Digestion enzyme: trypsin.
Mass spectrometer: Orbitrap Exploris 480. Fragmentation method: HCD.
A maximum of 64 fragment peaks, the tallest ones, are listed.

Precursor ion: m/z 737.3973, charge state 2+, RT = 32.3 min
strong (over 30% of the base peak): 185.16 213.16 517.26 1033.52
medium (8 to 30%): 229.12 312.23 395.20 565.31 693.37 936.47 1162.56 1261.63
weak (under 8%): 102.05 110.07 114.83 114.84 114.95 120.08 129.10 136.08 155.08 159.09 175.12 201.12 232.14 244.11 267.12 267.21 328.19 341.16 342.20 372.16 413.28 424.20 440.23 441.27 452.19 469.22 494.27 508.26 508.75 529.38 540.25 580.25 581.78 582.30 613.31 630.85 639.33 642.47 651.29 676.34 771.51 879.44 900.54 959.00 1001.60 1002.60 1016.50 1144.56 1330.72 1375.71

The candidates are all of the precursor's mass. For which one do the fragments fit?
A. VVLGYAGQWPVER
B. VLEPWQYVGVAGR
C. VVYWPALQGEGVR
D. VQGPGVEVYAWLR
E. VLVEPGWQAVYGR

(E)

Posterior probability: 0.99
Explained peaks:
- Imm-E, 102.05
- Imm-Y, 136.08
- int. PG, 155.08
- Imm-W, 159.09
- y(1), 175.12
- a(2), 185.16
- int. VE-CO, 201.12
- b(2), 213.16
- int. VE, 229.12
- y(2), 232.14
- int. GW, 244.11
- b(3), 312.23
- int. PGW, 341.16
- int. LVE, 342.20
- int. GWQ, 372.16
- y(3), 395.20
- a(4), 413.28
- y(7)^2, 440.23
- b(4), 441.27
- int. PGWQ, 469.22
- y(4), 494.27
- y(9)-NH3^2, 508.75
- y(9)^2, 517.26
- y(5), 565.31
- y(10)^2, 581.78
- int. PGWQAV, 639.33
- y(6)-NH3, 676.34
- y(6), 693.37
- y(7), 879.44
- y(8), 936.47
- y(9)-NH3, 1016.50
- y(9), 1033.52
- y(10)-H2O, 1144.56
- y(10), 1162.56
- y(11), 1261.63
Probable co-eluting peptide: MYKDDQVAEETEEIILKR, 3+, precursor 737.37. Ions: y(4) 529.38, y(5) 642.47, y(6) 771.51, y(8) 1001.60, y(11) 1330.72